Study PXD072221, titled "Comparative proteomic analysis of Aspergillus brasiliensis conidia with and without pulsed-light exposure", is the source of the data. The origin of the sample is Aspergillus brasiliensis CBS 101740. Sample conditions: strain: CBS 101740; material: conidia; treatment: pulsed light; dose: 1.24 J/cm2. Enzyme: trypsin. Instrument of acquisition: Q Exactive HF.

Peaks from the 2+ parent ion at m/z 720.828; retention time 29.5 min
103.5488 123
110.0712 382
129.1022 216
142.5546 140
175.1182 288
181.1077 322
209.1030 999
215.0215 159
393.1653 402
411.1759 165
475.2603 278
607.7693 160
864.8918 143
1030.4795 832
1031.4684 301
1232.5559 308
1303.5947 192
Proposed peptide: HAW(ox)PDVEDAQTR
ID confidence: 40%
Also possible: something else, probability 60%
Ion assignments: 175.1182 (y1), 475.2603 (y4), 1030.4795 (y9), 1232.5559 (y10), 1303.5947 (y11), 209.1030 (b2), 411.1759 (b3), 607.7693 (y10-H2O^2+), 393.1653 (b3-H2O), 181.1077 (a2), 110.0712 (imm. H)